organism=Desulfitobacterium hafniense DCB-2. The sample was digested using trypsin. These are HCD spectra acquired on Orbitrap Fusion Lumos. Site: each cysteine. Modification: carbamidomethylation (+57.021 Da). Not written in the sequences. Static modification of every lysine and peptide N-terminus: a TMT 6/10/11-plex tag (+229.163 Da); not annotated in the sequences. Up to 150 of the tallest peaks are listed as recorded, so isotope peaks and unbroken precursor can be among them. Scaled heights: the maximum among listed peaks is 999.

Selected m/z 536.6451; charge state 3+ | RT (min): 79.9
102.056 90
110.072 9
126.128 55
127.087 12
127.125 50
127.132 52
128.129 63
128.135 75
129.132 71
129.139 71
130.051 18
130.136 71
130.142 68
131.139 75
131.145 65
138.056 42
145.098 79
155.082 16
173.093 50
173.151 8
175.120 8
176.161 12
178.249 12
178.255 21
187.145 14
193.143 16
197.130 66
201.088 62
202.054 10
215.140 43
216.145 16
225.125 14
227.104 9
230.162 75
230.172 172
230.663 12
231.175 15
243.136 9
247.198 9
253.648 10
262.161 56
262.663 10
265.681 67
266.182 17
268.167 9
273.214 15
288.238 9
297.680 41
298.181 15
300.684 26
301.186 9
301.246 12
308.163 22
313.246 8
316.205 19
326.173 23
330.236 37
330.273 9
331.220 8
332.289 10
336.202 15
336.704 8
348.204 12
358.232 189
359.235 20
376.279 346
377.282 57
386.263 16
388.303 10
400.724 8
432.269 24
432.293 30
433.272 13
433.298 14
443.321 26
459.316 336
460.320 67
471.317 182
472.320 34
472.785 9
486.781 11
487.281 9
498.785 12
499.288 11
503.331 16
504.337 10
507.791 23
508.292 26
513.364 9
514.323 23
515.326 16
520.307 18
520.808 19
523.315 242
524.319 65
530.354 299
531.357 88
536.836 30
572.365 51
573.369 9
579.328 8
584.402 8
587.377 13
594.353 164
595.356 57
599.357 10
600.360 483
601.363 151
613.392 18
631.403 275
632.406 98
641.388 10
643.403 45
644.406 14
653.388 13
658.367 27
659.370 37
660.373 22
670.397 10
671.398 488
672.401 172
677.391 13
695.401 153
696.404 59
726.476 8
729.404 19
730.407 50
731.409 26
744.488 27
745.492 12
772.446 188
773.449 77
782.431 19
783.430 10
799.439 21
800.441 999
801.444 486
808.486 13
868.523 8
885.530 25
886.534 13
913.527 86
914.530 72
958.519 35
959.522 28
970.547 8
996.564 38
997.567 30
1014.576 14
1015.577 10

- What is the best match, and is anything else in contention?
  - QLEAEITAM[Oxidation]K | 0.99

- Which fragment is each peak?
  376.279 y1, 523.315 y2, 262.161 y2^2, 594.353 y3, 297.680 y3^2, 695.401 y4, 348.204 y4^2, 808.486 y5, 358.232 b1, 471.317 b2, 600.360 b3, 671.398 b4, 800.441 b5, 913.527 b6, 1014.576 b7, 459.316 y2-CH4SO, 230.162 y2-CH4SO^2, 253.648 y2-NH3^2, 530.354 y3-CH4SO, 265.681 y3-CH4SO^2, 631.403 y4-CH4SO, 677.391 y4-H2O, 316.205 y4-CH4SO^2, 744.488 y5-CH4SO, 653.388 b4-H2O, 782.431 b5-H2O, 996.564 b7-H2O, 330.236 a1, 443.321 a2, 572.365 a3, 643.403 a4, 772.446 a5, 885.530 a6, 145.098 int(TA-CO), 155.082 int(TA-H2O), 173.093 int(TA), 187.145 int(IT-CO), 197.130 int(IT-H2O), 201.088 int(EA), 215.140 int(IT), 225.125 int(LE-H2O), 243.136 int(LE), 102.056 imm. E, 230.172 whole tag, 126.128 reporter ion, 127.125 reporter ion, 127.132 reporter ion, 128.129 reporter ion, 128.135 reporter ion, 129.132 reporter ion, 129.139 reporter ion, 130.136 reporter ion, 130.142 reporter ion, 131.139 reporter ion, 131.145 reporter ion, 216.145 int(IT) iso1, 230.663 y2-CH4SO^2 iso1, 231.175 whole tag iso1, 262.663 y2^2 iso1, 266.182 y3-CH4SO^2 iso1, 298.181 y3^2 iso1, 359.235 b1 iso1, 377.282 y1 iso1, 460.320 y2-CH4SO iso1, 472.320 b2 iso1, 524.319 y2 iso1, 531.357 y3-CH4SO iso1, 573.369 a3 iso1, 595.356 y3 iso1, 601.363 b3 iso1, 632.406 y4-CH4SO iso1, 644.406 a4 iso1, 672.401 b4 iso1, 696.404 y4 iso1, 745.492 y5-CH4SO iso1, 773.449 a5 iso1, 783.430 b5-H2O iso1, 801.444 b5 iso1, 886.534 a6 iso1, 914.530 b6 iso1, 997.567 b7-H2O iso1, 1015.577 b7 iso1

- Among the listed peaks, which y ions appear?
  y1, y2, y3, y4 and y5.

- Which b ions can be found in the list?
  b1, b2, b3, b4, b5, b6 and b7.